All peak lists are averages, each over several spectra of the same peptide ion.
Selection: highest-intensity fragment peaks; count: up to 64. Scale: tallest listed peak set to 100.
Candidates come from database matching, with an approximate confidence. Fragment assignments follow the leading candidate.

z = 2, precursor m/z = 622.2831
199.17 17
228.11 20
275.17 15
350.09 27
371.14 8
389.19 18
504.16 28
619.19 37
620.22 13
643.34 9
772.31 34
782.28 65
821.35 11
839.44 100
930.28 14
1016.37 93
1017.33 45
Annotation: 389.19 = y3, 504.16 = y4, 619.19 = y5, 782.28 = y6, 1016.37 = y8, 228.11 = b2, 371.14 = y3-H2O, 620.22 = y5 M+1, 1017.33 = y8 M+1
Leading candidate: QVSFYDDDVR
Probability: 99%
Lower-ranked matches: none
Formula: C54H78N14O20
Theoretical neutral mass: 1242.5517 Da
Bonds covered: 5 of 9

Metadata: The sample originates from Zea mays. Fragmentation type: HCD. Fragment m/z values are accurate only to about 0.5.